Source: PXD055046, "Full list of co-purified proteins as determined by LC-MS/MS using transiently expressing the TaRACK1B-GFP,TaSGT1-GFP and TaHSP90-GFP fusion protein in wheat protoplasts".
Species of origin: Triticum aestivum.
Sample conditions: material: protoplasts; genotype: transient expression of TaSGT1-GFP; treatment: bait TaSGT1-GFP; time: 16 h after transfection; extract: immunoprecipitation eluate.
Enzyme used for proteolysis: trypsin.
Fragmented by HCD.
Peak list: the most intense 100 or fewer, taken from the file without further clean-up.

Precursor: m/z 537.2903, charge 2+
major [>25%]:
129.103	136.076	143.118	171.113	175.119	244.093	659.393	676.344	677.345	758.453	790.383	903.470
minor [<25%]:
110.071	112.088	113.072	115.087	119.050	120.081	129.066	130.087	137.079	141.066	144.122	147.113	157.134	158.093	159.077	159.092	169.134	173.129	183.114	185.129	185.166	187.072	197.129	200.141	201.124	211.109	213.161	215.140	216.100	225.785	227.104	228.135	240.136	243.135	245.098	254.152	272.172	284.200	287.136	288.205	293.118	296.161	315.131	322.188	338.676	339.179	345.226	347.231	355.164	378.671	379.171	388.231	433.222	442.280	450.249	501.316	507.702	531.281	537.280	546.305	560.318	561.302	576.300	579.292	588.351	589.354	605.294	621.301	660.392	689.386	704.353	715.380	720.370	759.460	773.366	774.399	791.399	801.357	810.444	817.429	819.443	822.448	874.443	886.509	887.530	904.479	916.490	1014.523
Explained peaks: y1+ = 175.119; y2+ = 322.188; y3+ = 450.249; y4+ = 579.292; y5+ = 676.344; y5++ = 338.676; y6+ = 790.383; y7+ = 903.470; b2+ = 171.113; b3+ = 284.200; y1-NH3+ = 158.093; y3-NH3+ = 433.222; y6-NH3+ = 773.366; a2+ = 143.118; int. PEQ = 355.164; Imm-R-NH3 = 112.088; Imm-F = 120.081; a2+ isotope = 144.122; y5++ isotope = 339.179; y5+ isotope = 677.345; y7+ isotope = 904.479
Sequences that fit:
- AVLNPEQFR (99%)
PTMs: none; Elemental formula: C48H76N14O14; Calculated mass: 1072.5665 Da; Error: -0.5 ppm; Bond coverage: 7 of 8; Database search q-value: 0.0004; Neutral mass: 1072.566 Da